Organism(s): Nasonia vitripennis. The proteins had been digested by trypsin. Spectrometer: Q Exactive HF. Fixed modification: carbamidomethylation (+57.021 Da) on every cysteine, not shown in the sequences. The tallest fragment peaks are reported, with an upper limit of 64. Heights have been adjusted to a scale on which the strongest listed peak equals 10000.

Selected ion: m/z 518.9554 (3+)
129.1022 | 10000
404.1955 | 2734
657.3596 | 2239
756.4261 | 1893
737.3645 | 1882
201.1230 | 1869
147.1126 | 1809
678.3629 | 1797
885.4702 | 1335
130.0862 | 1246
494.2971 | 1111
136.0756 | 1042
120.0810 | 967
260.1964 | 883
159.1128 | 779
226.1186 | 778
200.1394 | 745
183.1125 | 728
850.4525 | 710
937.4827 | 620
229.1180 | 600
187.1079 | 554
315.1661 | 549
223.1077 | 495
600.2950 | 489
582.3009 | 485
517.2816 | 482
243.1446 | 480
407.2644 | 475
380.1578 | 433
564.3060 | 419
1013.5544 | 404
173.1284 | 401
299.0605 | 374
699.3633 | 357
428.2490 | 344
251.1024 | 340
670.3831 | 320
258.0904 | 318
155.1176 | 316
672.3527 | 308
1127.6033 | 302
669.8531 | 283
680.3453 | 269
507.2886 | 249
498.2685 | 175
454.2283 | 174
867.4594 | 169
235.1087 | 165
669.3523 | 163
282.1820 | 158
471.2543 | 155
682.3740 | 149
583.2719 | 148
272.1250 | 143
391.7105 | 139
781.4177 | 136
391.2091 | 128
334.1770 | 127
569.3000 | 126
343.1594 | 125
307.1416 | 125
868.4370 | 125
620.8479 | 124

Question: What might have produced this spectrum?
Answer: AKDINKEVYSFLK
How sure: confident
Close rivals: none in contention

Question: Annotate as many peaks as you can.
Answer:
| m/z | ion |
|---|---|
| 147.1126 | y1 |
| 260.1964 | y2 |
| 407.2644 | y3 |
| 494.2971 | y4 |
| 657.3596 | y5 |
| 756.4261 | y6 |
| 885.4702 | y7 |
| 1013.5544 | y8 |
| 507.2886 | y8++ |
| 1127.6033 | y9 |
| 564.3060 | y9++ |
| 620.8479 | y10++ |
| 678.3629 | y11++ |
| 200.1394 | b2 |
| 315.1661 | b3 |
| 428.2490 | b4 |
| 670.3831 | b6 |
| 129.1022 | y1-H2O |
| 130.0862 | y1-NH3 |
| 867.4594 | y7-H2O |
| 868.4370 | y7-NH3 |
| 669.3523 | y11-H2O++ |
| 669.8531 | y11-NH3++ |
| 183.1125 | b2-NH3 |
| 781.4177 | b7-H2O |
| 391.2091 | b7-H2O++ |
| 201.1230 | internal DI-CO |
| 223.1077 | internal YS-CO |
| 229.1180 | internal DI |
| 235.1087 | internal SF |
| 243.1446 | internal NK |
| 251.1024 | internal YS |
| 343.1594 | internal DIN |
| 471.2543 | internal KDIN |
| 120.0810 | F immonium |
| 136.0756 | Y immonium |

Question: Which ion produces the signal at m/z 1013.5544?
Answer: mz=1013.5544; ion=y8; description=the last 8 residues (KEVYSFLK), charge 1+

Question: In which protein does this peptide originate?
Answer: Aconitate hydratase, mitochondrial (A0A7M7IW42), residues 148 to 160.

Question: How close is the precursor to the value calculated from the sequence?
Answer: Taking 518.9557 as the calculated m/z, the error equals -0.6 ppm.

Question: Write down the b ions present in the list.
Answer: b2, b3, b4 and b6.